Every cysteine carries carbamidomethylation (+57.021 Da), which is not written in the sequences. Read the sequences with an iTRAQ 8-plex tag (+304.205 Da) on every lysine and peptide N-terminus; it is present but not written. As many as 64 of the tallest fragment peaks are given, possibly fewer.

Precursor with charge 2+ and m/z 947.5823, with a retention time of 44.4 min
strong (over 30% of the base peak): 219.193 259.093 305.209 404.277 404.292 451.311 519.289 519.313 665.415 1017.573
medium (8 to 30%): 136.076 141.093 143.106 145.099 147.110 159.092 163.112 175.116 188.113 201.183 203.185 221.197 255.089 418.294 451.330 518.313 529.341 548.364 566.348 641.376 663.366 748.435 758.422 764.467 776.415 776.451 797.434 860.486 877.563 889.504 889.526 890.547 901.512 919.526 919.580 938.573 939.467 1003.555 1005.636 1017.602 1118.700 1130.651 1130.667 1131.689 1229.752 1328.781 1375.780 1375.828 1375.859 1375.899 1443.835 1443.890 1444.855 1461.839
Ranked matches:
1) VDGSLLQLVVDK, very high, 99%
Modified residues: only the fixed ones; Elemental formula: C71[13C]14H148N20[15N]2O25; Calculated monoisotopic mass: 1893.1396 Da; Mass error: +5.5 ppm; Intensity explained: 39%; Backbone bonds with an ion: 10 of 11; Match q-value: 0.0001
Fragment matches: {"y(1)": 451.311, "y(2)": 566.348, "y(3)": 665.415, "y(4)": 764.467, "y(5)": 877.563, "y(6)": 1005.636, "y(7)": 1118.700, "y(10)": 1375.859, "b(1)": 404.277, "b(2)": 519.313, "b(4)": 663.366, "b(5)": 776.451, "b(6)": 889.526, "b(7)": 1017.602, "b(8)": 1130.667, "b(9)": 1229.752, "b(11)": 1443.835, "b(5)-H2O": 758.422, "precursor-H2O++": 938.573}

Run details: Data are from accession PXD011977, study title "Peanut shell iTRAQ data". The sample under study is from Arachis hypogaea. Sample details: run type: fraction series; material: shell; extract: high-pH reversed-phase peptide fraction; itraq channels: mixed treatment conditions. Digestion enzyme: trypsin. The instrument in this experiment was TripleTOF 5600.